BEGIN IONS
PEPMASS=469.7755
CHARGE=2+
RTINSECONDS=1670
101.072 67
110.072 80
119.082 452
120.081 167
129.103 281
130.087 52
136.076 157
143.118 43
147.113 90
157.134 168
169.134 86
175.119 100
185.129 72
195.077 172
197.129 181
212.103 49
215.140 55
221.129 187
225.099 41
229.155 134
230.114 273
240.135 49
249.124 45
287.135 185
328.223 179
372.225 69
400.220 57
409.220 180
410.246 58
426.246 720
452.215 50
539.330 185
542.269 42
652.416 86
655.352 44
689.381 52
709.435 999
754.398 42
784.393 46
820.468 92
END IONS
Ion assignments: {"175.12": "y1", "426.25": "y4", "539.33": "y5", "652.42": "y6", "709.44": "y7", "230.11": "b2", "287.14": "b3", "400.22": "b4", "409.22": "y4-NH3", "820.47": "y8-NH3", "212.10": "b2-H2O", "372.23": "a4", "101.07": "imm. Q"}
Match: TQGLIPGPR
Estimated probability: 99%
Theoretical neutral mass: 937.5345 Da; Error: +2.1 ppm; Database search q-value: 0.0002

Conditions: Sample species: Actinia fragacea. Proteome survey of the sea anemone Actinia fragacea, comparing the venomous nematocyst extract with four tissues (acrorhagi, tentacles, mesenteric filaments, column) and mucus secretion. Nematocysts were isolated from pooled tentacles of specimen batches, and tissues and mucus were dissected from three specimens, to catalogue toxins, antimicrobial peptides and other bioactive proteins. Conditions of this sample: extract: SDT buffer protein extract, trypsin digest. Enzyme: trypsin. Fragmentation: HCD; instrument: Q Exactive HF.